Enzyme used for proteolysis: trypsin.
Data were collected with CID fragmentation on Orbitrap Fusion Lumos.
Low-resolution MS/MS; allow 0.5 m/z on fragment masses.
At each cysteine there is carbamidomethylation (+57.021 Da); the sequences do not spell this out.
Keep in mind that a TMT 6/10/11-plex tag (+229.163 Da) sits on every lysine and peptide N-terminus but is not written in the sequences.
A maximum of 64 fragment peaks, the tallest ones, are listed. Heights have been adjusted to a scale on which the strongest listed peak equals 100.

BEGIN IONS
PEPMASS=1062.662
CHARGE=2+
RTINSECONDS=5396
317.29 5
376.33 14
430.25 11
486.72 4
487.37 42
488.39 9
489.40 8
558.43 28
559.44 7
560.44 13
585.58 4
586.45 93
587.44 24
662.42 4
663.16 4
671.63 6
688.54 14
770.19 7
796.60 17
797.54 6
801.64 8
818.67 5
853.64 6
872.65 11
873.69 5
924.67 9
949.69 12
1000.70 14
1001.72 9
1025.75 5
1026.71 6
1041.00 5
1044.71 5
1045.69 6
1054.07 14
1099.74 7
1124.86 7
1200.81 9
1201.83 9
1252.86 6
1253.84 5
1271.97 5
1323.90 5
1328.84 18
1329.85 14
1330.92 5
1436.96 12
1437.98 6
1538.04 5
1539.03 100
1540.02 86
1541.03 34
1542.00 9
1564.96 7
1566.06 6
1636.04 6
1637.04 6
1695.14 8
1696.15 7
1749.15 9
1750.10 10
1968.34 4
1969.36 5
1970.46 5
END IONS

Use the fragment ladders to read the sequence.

From precursor m/z 1062.662 and charge 2+, the neutral mass comes to 2123.309 Da.

y series from the C-terminal end, starting value H2O + H+ (19.018):
y1 376.33: +357.31 = K(+229.16)
y2 489.40: +113.07 = L/I
y3 560.44: +71.04 = A
y4 688.54: +128.10 = Q
y5 801.64: +113.10 = L/I
y6 872.65: +71.01 = A
y7 1000.70: +128.05 = Q
y8 1099.74: +99.04 = V
y9 1200.81: +101.07 = T
y10 1271.97: +71.16 = A
y11 1328.84: +56.87 = G
y13 1539.03: +210.19 = maybe L/I + P; order not shown
y(n) 1695.14: +156.11 = maybe R, or G + V; order not shown
MH+ exceeds the last y ion by 429.18, corresponding to maybe A + E, or L/I + S, or T + V, after taking off the terminal +229.16; order not shown

b series, read from the N-terminus, beginning at a proton (1.007):
b1 317.29: +316.28 = S with the terminal +229.16
b2 430.25: +112.96 = L/I
b3 487.37: +57.12 = G
b4 586.45: +99.08 = V
b6 796.60: +210.15 = maybe L/I + P; order not shown
b7 853.64: +57.04 = G
b8 924.67: +71.03 = A
b9 1025.75: +101.08 = T
b10 1124.86: +99.11 = V
b11 1252.86: +128.00 = Q
b12 1323.90: +71.04 = A
b13 1436.96: +113.06 = L/I
b14 1564.96: +128.00 = Q
b15 1636.04: +71.08 = A
b16 1749.15: +113.11 = L/I
From the last b ion up to MH+ less water: 357.16 = K(+229.16)

Sequence with mass gaps: SLGV<gap 210.15>GATVQALQALK. L is written for L/I.

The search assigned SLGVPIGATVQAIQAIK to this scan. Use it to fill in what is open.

210.15 = PI (calculated 210.137)
The whole peptide comes to 2123.308 Da, against 2123.309 measured.

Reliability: 99%
Peak annotations: 317.29 -> b1; 376.33 -> y1; 430.25 -> b2; 487.37 -> b3; 488.39 -> b3 isotope; 489.40 -> y2; 558.43 -> a4; 560.44 -> y3; 586.45 -> b4; 587.44 -> b4 isotope; 671.63 -> y4-NH3; 688.54 -> y4; 770.19 -> y13²⁺; 796.60 -> b6; 797.54 -> b6 isotope; 801.64 -> y5; 853.64 -> b7; 872.65 -> y6; 873.69 -> y6 isotope; 924.67 -> b8; 1000.70 -> y7; 1001.72 -> y7 isotope; 1025.75 -> b9; 1099.74 -> y8; 1124.86 -> b10; 1200.81 -> y9; 1201.83 -> y9 isotope; 1252.86 -> b11; 1271.97 -> y10; 1323.90 -> b12; 1328.84 -> y11; 1329.85 -> y11 isotope; 1436.96 -> b13; 1437.98 -> b13 isotope; 1539.03 -> y13; 1540.02 -> y13 isotope; 1564.96 -> b14; 1566.06 -> b14 isotope; 1636.04 -> b15; 1637.04 -> b15 isotope; 1695.14 -> y15; 1696.15 -> y15 isotope; 1749.15 -> b16; 1750.10 -> b16 isotope